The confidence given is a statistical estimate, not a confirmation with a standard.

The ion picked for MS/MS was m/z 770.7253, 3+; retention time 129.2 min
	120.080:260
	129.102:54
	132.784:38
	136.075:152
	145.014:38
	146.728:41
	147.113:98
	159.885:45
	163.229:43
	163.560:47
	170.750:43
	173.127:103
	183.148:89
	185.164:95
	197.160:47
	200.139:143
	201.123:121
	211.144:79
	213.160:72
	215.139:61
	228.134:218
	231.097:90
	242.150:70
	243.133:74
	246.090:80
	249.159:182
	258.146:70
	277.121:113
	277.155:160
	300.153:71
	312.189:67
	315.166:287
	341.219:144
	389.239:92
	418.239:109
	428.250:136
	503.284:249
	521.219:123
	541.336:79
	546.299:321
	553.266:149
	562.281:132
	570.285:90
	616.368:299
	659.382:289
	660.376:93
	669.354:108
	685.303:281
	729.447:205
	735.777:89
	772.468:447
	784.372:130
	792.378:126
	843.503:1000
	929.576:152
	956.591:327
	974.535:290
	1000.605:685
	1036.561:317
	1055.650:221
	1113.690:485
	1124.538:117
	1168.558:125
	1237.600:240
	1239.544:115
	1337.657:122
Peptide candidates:
#1 LYFEPLTEEDVMNIINLEK | near certain
Modifications: none
Calculated monoisotopic mass: 2309.1501 Da
Precursor mass error: +1.7 ppm
Intensity explained: 24%
Cleavages seen: 8 of 18
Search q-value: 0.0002
Taxon: Staphylococcus aureus
Order taken from the database: L1-Y2, F3-E4, P5-V11, M12-N13, L17-E18
Annotated peaks: 120.080 F immonium | 129.102 y1-H2O | 136.075 Y immonium | 147.113 y1 | 249.159 a2 | 258.146 y2-H2O | 277.155 b2 | 341.219 int. NII | 389.239 y3 | 503.284 y4 | 553.266 b4 | 616.368 y5 | 685.303 int. PLTEED | 729.447 y6 | 974.535 y8

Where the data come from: This sample is of Staphylococcus aureus origin. The peptides come from proteins digested with trypsin. Data acquired on Orbitrap Fusion Lumos.